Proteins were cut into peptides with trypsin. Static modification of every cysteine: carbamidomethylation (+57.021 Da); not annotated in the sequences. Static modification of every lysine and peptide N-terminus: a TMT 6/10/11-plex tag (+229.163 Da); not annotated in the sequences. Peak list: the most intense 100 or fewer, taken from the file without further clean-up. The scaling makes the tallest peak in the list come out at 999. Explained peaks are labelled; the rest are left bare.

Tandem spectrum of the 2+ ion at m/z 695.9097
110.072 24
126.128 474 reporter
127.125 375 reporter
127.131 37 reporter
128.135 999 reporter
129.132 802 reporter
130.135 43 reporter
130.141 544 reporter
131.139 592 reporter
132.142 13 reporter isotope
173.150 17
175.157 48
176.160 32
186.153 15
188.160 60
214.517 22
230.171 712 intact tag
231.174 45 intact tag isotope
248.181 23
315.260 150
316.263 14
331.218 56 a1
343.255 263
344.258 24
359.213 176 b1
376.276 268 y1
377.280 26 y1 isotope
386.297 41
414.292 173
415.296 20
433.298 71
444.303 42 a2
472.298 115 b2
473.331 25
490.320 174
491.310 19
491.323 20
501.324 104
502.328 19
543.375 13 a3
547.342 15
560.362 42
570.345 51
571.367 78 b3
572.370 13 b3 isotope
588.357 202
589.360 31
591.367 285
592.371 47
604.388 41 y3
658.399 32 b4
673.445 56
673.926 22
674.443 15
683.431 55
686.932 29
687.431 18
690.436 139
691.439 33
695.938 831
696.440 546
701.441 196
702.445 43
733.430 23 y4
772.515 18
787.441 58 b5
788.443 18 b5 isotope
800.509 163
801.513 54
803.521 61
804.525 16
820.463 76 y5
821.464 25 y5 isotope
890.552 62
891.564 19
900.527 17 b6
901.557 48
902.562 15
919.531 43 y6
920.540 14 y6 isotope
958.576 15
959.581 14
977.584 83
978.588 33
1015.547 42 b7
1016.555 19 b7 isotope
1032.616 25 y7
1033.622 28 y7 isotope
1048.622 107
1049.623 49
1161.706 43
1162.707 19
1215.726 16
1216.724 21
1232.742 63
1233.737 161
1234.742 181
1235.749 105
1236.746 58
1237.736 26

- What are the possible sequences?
  EIVSELDK
Estimated probability: 90%

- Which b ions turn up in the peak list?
  b1, b2, b3, b4, b5, b6 and b7.

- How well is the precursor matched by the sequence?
  The computed m/z is 695.9133; the error is therefore -5.2 ppm.

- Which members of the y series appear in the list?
  y1, y3, y4, y5, y6 and y7.

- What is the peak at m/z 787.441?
  The ion b5 accounts for m/z 787.441: the first 5 residues (EIVSE), charge 1+.